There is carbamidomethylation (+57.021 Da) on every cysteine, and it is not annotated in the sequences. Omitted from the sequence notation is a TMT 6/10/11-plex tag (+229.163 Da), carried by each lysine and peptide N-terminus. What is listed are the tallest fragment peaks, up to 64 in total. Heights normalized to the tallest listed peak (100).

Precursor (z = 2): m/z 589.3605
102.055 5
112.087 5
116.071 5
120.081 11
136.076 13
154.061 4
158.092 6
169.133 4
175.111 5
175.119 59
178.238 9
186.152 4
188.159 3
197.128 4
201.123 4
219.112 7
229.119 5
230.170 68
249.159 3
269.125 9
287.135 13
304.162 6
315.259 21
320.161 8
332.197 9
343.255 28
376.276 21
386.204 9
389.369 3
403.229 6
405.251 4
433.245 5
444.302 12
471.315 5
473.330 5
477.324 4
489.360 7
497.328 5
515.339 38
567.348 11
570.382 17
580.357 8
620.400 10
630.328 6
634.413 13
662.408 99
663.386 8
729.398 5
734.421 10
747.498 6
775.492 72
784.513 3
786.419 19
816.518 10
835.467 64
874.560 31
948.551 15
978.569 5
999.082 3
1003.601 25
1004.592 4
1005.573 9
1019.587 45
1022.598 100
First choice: ITAFIVER (prob. 0.99)
Precursor mass error: -0.4 ppm
Matched intensity: 64%
Bond coverage: 7 of 7
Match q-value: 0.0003
From protein: Acyl-CoA dehydrogenase family member 9 (ACAD9, A0ABI7WV24)
Residues: 242-249
Protein's organism: Felis catus
Measured neutral mass: 1176.706 Da
Order taken from the database: none
Matched peaks: b(4) = 662.408 | b(5) = 775.492 | whole tag = 230.170 | y(7) = 835.467 | y(1) = 175.119 | b(3) = 515.339 | b(6) = 874.560 | b(1) = 343.255 | b(7) = 1003.601 | a(1) = 315.259 | y(2)-17 = 287.135 | a(4) = 634.413 | b(2) = 444.302 | imm F = 120.081 | y(6) = 734.421 | y(3)-17 = 386.204 | y(5)^2 = 332.197 | internal TAF = 320.161 | parent-18^2 = 580.357 | y(5) = 663.386 | internal AF = 219.112 | y(3) = 403.229 | y(2) = 304.162 | y(1)-17 = 158.092 | a(5) = 747.498 | b(3)-18 = 497.328 | internal TAFI = 433.245 | internal VE = 229.119 | imm E = 102.055 | imm R-17 = 112.087 | internal VE-28 = 201.123

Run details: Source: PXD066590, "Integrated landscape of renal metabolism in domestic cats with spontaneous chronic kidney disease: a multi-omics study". The sample under study is from Felis catus. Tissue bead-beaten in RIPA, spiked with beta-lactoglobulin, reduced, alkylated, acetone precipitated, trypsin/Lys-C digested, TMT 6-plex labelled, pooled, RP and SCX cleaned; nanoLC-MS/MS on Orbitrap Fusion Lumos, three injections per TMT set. Experimental condition: material: kidney medulla. Enzyme: trypsin. Instrument for these spectra: Orbitrap Fusion Lumos.